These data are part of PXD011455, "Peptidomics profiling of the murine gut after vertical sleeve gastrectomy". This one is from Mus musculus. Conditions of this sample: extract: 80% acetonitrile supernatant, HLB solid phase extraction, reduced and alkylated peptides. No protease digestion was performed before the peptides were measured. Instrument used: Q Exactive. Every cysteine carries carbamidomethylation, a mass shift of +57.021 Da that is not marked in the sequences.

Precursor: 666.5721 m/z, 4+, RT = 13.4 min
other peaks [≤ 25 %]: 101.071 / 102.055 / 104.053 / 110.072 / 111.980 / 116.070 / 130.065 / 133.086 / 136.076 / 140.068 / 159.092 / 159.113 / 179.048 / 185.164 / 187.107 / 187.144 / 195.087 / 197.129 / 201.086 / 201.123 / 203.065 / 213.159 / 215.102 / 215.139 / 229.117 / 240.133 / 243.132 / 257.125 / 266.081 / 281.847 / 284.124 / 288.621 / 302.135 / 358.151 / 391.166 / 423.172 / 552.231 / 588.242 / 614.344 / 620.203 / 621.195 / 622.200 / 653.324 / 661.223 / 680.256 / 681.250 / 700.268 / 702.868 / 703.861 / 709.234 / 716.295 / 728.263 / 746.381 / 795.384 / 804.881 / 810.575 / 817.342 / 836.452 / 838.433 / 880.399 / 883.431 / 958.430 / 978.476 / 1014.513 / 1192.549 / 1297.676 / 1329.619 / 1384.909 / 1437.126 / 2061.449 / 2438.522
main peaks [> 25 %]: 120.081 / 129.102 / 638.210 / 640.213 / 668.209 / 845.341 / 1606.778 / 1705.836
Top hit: GHYTEGAELVDSVLDVVRKEAESC, 0.99
Precursor mass error: +1.8 ppm | Explained intensity: 37% | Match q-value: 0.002 | Neutral mass: 2662.259 Da
Matched peaks:
179.048 y1
266.081 y2
978.476 y8
1192.549 y10
653.324 y11++
702.868 y12++
746.381 y13++
1606.778 y14
1705.836 y15
195.087 b2
358.151 b3
588.242 b5
716.295 b7
845.341 b8
423.172 b8++
958.430 b9
795.384 y14-NH3++
817.342 a8
284.124 int VDS-H2O
302.135 int VDS
102.055 immonium E
110.072 immonium H
136.076 immonium Y